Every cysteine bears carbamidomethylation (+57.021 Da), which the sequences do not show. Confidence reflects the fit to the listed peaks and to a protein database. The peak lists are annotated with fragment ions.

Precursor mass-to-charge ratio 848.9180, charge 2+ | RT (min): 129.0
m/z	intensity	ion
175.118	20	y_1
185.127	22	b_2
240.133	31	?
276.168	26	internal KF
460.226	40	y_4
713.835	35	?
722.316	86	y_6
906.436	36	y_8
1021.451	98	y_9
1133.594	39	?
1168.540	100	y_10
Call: LASEKFDAIFDNNGR (0.99)
Modifications: none | Precursor error: -0.1 ppm | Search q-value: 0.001 | Residues the ladder does not order: L1-A2, S3-K5, A8-I9, F10-D11, N12-G14

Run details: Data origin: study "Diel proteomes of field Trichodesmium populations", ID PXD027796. Recorded for this sample: organism: Trichodesmium; material: colonies of mixed morphology; setting: open ocean surface, subtropical Atlantic; extract: SDS protein extract, tryptic digest. The proteins were cleaved with trypsin. MS instrument: Q Exactive HF.